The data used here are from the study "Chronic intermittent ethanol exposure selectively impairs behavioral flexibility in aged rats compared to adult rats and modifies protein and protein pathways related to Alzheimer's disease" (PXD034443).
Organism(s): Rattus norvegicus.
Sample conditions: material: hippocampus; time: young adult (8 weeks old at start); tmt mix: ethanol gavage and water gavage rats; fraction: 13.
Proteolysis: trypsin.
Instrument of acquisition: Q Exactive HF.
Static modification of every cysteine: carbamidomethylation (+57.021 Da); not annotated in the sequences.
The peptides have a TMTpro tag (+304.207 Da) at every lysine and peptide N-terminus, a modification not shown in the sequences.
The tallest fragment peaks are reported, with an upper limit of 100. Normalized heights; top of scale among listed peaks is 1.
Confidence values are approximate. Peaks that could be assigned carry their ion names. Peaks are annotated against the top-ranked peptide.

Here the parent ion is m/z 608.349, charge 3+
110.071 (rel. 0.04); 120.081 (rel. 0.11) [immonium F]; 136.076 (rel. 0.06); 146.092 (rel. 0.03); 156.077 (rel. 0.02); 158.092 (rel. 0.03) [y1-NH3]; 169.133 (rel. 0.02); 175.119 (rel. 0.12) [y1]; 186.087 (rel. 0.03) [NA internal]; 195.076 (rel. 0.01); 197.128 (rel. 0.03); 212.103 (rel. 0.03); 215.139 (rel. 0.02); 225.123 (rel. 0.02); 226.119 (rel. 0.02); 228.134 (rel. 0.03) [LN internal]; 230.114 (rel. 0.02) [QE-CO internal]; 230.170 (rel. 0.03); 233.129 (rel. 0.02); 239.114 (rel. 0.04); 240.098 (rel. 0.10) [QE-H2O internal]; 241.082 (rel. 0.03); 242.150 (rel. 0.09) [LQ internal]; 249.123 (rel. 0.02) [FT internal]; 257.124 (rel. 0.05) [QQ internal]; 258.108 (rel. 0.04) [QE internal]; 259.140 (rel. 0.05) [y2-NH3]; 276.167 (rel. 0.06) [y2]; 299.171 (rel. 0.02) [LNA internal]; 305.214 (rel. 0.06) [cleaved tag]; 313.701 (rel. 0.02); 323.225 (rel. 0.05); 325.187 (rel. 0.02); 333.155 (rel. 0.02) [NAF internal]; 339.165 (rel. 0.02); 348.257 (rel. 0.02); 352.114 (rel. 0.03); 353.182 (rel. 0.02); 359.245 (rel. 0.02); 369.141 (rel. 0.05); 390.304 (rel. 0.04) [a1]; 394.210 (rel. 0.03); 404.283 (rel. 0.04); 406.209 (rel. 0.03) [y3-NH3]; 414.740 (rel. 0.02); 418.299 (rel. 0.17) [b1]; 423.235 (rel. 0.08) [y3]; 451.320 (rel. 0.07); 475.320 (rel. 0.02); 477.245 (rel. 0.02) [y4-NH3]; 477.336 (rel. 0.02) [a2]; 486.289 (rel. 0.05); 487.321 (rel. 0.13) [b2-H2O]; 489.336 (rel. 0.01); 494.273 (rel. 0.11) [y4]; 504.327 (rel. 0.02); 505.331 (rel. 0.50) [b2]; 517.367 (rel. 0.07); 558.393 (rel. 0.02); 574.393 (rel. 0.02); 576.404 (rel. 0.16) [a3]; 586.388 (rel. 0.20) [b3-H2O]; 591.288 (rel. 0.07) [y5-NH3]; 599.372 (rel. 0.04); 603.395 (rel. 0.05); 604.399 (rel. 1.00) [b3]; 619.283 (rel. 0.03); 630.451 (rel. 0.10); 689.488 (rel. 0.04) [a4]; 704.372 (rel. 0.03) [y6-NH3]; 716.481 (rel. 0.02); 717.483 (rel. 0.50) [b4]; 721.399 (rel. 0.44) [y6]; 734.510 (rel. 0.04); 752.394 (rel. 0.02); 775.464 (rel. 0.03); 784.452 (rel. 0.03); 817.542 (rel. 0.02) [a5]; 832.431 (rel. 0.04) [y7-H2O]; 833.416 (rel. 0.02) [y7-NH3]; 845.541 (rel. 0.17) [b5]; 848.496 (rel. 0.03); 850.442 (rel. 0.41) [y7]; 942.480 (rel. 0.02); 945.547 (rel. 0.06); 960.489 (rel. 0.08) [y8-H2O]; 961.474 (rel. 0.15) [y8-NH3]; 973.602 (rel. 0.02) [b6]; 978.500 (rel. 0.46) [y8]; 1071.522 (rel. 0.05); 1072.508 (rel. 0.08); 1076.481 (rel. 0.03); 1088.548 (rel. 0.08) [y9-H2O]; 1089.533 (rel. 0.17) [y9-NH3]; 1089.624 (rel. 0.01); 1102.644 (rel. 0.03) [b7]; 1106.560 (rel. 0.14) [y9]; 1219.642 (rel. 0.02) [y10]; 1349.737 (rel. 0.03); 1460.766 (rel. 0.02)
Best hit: LSVLQQELNAFTR 99%
Formula: C75[13C]7H136N20[15N]2O24; Calculated monoisotopic mass: 1822.0273 Da; Explained intensity: 78%; Cleavages seen: 11 of 12; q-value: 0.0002